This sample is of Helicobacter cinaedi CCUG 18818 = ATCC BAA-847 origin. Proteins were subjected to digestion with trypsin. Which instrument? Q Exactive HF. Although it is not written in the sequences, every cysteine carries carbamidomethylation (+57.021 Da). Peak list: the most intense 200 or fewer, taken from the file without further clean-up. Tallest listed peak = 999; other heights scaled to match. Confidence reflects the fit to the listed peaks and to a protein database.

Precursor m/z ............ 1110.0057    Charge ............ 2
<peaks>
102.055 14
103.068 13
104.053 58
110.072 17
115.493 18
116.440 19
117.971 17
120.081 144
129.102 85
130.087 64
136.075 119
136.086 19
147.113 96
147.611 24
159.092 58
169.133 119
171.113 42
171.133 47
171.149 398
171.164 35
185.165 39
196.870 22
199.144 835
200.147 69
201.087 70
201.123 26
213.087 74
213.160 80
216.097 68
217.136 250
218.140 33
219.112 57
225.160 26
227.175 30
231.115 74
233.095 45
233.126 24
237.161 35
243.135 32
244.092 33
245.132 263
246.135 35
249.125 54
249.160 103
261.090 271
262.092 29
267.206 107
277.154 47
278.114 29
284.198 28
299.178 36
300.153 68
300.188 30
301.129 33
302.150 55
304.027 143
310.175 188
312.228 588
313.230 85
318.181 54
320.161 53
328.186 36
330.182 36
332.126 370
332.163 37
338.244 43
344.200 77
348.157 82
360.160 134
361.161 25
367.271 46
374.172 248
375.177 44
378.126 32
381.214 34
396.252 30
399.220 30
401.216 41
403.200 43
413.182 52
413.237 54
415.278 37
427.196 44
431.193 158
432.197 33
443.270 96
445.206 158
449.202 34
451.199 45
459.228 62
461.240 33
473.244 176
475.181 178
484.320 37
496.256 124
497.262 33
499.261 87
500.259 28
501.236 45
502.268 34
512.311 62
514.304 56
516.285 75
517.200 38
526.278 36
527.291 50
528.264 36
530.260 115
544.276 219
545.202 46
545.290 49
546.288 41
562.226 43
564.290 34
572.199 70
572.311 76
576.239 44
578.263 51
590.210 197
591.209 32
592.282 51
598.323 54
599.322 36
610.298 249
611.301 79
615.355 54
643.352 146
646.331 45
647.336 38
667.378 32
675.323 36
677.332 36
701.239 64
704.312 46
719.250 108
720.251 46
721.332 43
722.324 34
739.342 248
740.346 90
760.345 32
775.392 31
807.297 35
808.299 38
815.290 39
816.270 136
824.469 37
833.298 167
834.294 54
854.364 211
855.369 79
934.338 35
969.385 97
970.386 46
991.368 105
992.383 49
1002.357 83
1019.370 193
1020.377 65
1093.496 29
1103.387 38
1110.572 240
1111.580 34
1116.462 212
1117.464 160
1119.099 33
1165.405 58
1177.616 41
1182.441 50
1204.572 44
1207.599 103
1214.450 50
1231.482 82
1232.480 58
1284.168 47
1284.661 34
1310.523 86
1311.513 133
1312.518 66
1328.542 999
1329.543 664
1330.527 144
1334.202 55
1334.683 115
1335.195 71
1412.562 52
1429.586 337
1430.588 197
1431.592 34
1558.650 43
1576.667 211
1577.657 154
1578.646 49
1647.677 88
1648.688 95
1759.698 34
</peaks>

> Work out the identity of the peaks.
immonium E (102.055), immonium M (104.053), immonium F (120.081), y1-H2O (129.102), y1-NH3 (130.087), immonium Y (136.075), y1 (147.113), immonium W (159.092), a2 (171.149), internal-VL-CO (185.165), b2 (199.144), b2 isotope (200.147), internal-EA (201.087), internal-PD (213.087), internal-VL (213.160), internal-EN-CO (216.097), internal-LM-CO (217.136), internal-LM-CO isotope (218.140), internal-AF (219.112), internal-FT-H2O (231.115), internal-ME-CO (233.095), internal-EN (244.092), internal-LM (245.132), internal-LM isotope (246.135), internal-FT (249.125), internal-ME (261.090), internal-ME isotope (262.092), internal-NW (301.129), internal-AFT-H2O (302.150), y2 (310.175), b3 (312.228), b3 isotope (313.230), internal-AFT (320.161), internal-MEA (332.126), internal-VLM (344.200), internal-EAF (348.157), internal-LME (374.172), internal-LME isotope (375.177), internal-DFD (378.126), b4 (443.270), internal-EAFT (449.202), internal-VLME (473.244), internal-PDFD (475.181), y3 (496.256), y3 isotope (497.262), internal-DENW (545.202), b5 (572.311), internal-PDFDD (590.210), internal-PDFDD isotope (591.209), y4 (610.298), y4 isotope (611.301), a6 (615.355), b6 (643.352), internal-PDFDDE (719.250), internal-PDFDDE isotope (720.251), y5-H2O (721.332), y5-NH3 (722.324), y5 (739.342), y5 isotope (740.346), y6 (854.364), y6 isotope (855.369), y7 (969.385), y7 isotope (970.386), y8 (1116.462), y8 isotope (1117.464), y9-NH3 (1214.450), y9 (1231.482), y9 isotope (1232.480), y10-H2O (1310.523), y10-NH3 (1311.513), y10-NH3 isotope (1312.518), y10 (1328.542), y10 isotope (1329.543), y11-NH3 (1412.562), y11 (1429.586), y11 isotope (1430.588), y11 2nd isotope (1431.592), y12-H2O (1558.650), y12 (1576.667), y12 isotope (1577.657), y13 (1647.677), y13 isotope (1648.688), y14-NH3 (1759.698)

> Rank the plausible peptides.
VVLMEAFTPDFDDENWYK - firm

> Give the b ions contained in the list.
b2, b3, b4, b5 and b6.

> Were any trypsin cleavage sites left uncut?
None were missed.